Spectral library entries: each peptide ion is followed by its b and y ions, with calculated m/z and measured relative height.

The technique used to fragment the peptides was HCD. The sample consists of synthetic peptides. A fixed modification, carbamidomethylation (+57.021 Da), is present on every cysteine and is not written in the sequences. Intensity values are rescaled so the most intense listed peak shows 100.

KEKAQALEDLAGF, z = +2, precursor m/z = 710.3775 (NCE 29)
166.086 60 y(1)
223.108 76 y(2)
258.145 6 b(2)
294.145 34 y(3)
385.232 4 b(7)++
386.240 12 b(3)
407.229 10 y(4)
449.753 6 b(8)++
457.277 12 b(4)
507.267 100 b(9)++
522.256 4 y(5)
563.809 46 b(10)++
585.336 50 b(5)
599.327 58 b(11)++
627.838 28 b(12)++
651.298 4 y(6)
656.373 28 b(6)
764.383 2 y(7)
769.457 30 b(7)
835.420 4 y(8)
898.499 20 b(8)
1013.526 40 b(9)
1126.610 36 b(10)
1162.610 4 y(11)
1197.647 26 b(11)
1254.669 8 b(12)

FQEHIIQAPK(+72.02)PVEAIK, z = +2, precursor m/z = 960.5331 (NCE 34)
147.113 32 y(1)
260.197 22 y(2)
276.134 21 b(2)
331.234 21 y(3)
405.177 17 b(3)
460.277 22 y(4)
542.236 94 b(4)
632.838 7 b(10)++
655.320 94 b(5)
656.398 100 y(6)
758.448 6 y(13)++
768.404 42 b(6)
856.514 5 y(7)
896.462 38 b(7)
953.567 81 y(8)
967.500 63 b(8)
1024.604 56 y(9)
1064.552 6 b(9)
1152.662 22 y(10)
1264.668 50 b(10)
1265.746 60 y(11)
1378.830 18 y(12)
1515.889 5 y(13)
1644.932 4 y(14)

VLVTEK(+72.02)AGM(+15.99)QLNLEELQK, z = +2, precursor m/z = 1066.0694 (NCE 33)
147.113 17 y(1)
213.160 100 b(2)
275.171 25 y(2)
312.228 16 b(3)
388.255 21 y(3)
413.276 13 b(4)
517.298 23 y(4)
646.341 23 y(5)
759.425 19 y(6)
873.468 30 y(7)
986.552 20 y(8)
1114.610 13 y(9)
1318.667 21 y(11)
1389.704 16 y(12)
1589.820 7 y(13)

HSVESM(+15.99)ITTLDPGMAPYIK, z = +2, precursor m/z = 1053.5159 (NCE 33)
147.113 12 y(1)
225.098 41 b(2)
260.197 22 y(2)
324.167 21 b(3)
423.260 8 y(3)
453.209 21 b(4)
520.313 85 y(4)
540.241 9 b(5)
591.350 19 y(5)
687.277 13 b(6)
722.391 5 y(6)
800.361 14 b(7)
876.465 100 y(8)
901.408 7 b(8)
984.986 7 y(18)++
991.492 17 y(9)
1104.576 6 y(10)
1115.540 8 b(10)
1230.567 37 b(11)
1306.671 16 y(12)
1515.682 6 b(14)

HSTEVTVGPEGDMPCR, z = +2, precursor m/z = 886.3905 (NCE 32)
175.119 9 y(1)
225.098 52 b(2)
326.146 4 b(3)
432.202 17 y(3)
455.188 26 b(4)
509.708 2 y(9)++
554.257 22 b(5)
563.243 61 y(4)
655.305 12 b(6)
735.291 13 y(6)
754.373 11 b(7)
811.394 7 b(8)
864.334 3 y(7)
961.387 33 y(8)
1018.408 100 y(9)
1117.476 34 y(10)
1209.538 5 b(12)
1218.524 71 y(11)
1317.593 26 y(12)
1340.579 3 b(13)
1446.635 19 y(13)
1547.683 44 y(14)
1634.715 29 y(15)